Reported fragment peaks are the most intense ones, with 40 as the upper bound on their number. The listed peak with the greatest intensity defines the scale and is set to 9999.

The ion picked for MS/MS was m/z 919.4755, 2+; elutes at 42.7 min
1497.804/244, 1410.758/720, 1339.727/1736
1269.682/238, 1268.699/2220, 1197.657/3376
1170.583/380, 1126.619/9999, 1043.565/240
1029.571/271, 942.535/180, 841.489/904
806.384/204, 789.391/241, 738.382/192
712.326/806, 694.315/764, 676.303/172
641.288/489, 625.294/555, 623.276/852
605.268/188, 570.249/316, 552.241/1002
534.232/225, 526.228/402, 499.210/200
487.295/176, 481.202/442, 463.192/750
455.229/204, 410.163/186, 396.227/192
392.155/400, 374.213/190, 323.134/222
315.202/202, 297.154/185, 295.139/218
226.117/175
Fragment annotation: 374.213 y3; 487.295 y4; 841.489 y8; 942.535 y9; 1029.571 y10; 1126.619 y11; 1197.657 y12; 1268.699 y13; 1339.727 y14; 1410.758 y15; 1497.804 y16; 499.210 b6; 570.249 b7; 641.288 b8; 712.326 b9; 323.134 b4-H2O; 410.163 b5-H2O; 481.202 b6-H2O; 552.241 b7-H2O; 623.276 b8-H2O; 694.315 b9-H2O
Matches:
* EGPGSAAAAPSTPASVIAQR (confidence 0.99)
Modifications: none
Theoretical neutral mass: 1836.9330 Da
Explained intensity: 83%
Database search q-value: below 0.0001
From protein: Fimbrin (SMACR_06170, A0A8S8ZRL9)
Protein positions: 85-104
Protein's organism: Sordaria macrospora

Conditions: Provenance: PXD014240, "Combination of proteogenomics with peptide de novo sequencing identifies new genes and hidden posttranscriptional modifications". Species sampled: Sordaria macrospora. The protease used was trypsin.